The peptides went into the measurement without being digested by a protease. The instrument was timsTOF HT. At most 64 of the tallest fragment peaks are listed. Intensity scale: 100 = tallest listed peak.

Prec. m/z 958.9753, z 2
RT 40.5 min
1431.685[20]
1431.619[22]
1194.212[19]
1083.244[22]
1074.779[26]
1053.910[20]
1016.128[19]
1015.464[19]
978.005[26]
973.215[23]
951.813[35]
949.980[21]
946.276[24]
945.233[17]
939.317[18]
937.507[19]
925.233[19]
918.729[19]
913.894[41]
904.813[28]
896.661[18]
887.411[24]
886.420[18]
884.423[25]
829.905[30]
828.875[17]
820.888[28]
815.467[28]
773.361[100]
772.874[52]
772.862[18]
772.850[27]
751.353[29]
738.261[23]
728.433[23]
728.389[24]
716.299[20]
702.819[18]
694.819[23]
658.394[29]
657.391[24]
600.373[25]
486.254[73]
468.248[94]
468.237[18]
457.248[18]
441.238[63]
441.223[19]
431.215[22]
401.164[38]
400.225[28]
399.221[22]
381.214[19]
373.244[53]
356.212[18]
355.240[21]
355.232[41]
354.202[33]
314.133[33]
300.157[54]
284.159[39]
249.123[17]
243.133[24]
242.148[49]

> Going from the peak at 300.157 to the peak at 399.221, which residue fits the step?
The interval measures 99.064 and matches valine (V), residue mass 99.068.

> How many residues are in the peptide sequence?
The peptide has 19 residues.

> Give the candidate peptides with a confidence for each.
IDAVSPTDSESSAGNILQL, almost certain, 99%

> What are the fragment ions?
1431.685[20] [y14]
1431.619[22] [b15]
1194.212[19] [n/a]
1083.244[22] [n/a]
1074.779[26] [n/a]
1053.910[20] [n/a]
1016.128[19] [n/a]
1015.464[19] [b10]
978.005[26] [n/a]
973.215[23] [n/a]
951.813[35] [n/a]
949.980[21] [prec-H2O++]
946.276[24] [n/a]
945.233[17] [n/a]
939.317[18] [n/a]
937.507[19] [n/a]
925.233[19] [n/a]
918.729[19] [n/a]
913.894[41] [n/a]
904.813[28] [n/a]
896.661[18] [n/a]
887.411[24] [n/a]
886.420[18] [b9]
884.423[25] [n/a]
829.905[30] [n/a]
828.875[17] [n/a]
820.888[28] [n/a]
815.467[28] [y8]
773.361[100] [n/a]
772.874[52] [n/a]
772.862[18] [n/a]
772.850[27] [n/a]
751.353[29] [n/a]
738.261[23] [n/a]
728.433[23] [y7]
728.389[24] [n/a]
716.299[20] [n/a]
702.819[18] [n/a]
694.819[23] [n/a]
658.394[29] [n/a]
657.391[24] [y6]
600.373[25] [y5]
486.254[73] [b5]
468.248[94] [b5-H2O]
468.237[18] [n/a]
457.248[18] [n/a]
441.238[63] [n/a]
441.223[19] [n/a]
431.215[22] [n/a]
401.164[38] [int. SPTD]
400.225[28] [n/a]
399.221[22] [b4]
381.214[19] [b4-H2O]
373.244[53] [y3]
356.212[18] [y3-NH3]
355.240[21] [n/a]
355.232[41] [y3-H2O]
354.202[33] [n/a]
314.133[33] [int. PTD]
300.157[54] [b3]
284.159[39] [int. VSP]
249.123[17] [n/a]
243.133[24] [y2-NH3]
242.148[49] [y2-H2O]

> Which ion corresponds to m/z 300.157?
m/z 300.157 is due to b3, that is, the first 3 residues (IDA), charge 1+.